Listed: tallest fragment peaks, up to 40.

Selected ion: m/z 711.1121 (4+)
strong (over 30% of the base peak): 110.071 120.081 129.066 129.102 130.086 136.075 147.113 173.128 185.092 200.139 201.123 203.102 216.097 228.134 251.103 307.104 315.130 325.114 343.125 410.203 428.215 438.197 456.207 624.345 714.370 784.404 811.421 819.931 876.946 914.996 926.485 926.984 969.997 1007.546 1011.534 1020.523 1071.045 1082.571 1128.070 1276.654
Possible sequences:
1. EGSSIINTTSVNAYKGHASLLDYTATK, probability 99%
PTMs: none
Calculated monoisotopic mass: 2840.4192 Da
Precursor mass error: +0.0 ppm
Bond coverage: 13 of 26
Order not shown by the fragments: E1-I6, Y14-K15, G16-H17, S19-L20, L21-T26
Matched peaks:
  110.071 H immonium
  129.102 y1-H2O
  130.086 y1-NH3
  136.075 Y immonium
  147.113 y1
  173.128 int. SI-CO
  185.092 int. TT-H2O
  200.139 int. IN-CO
  201.123 int. SI
  203.102 int. TT
  216.097 int. NT
  228.134 int. IN
  343.125 b4-H2O
  456.207 b5-H2O
  714.370 y20³⁺
  784.404 y14²⁺
  811.421 y7
  819.931 y15²⁺
  876.946 y16²⁺
  926.485 y17²⁺
  926.984 y17²⁺ iso1
  969.997 y18²⁺
  1011.534 y9
  1020.523 y19²⁺
  1071.045 y20²⁺
  1082.571 y10
  1128.070 y21²⁺
  1276.654 y12

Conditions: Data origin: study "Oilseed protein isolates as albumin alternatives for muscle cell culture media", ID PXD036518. Alkaline extraction (pH 12.5), acid precipitation (pH 4.5), resolubilization at pH 7.2, 3 kDa ultrafiltration; DTT/IAA, S-trap trypsin digestion; nanoLC C18 100-min gradient, Orbitrap Exploris 480 DDA. Conditions of this sample: organism: Brassica napus; material: rapeseed protein isolate; extract: alkaline extraction, acid precipitation, soluble at pH 7.2, ultrafiltration 3 kDa. Protease: trypsin. For these measurements the instrument was Orbitrap Exploris 480 and fragmentation was done by HCD.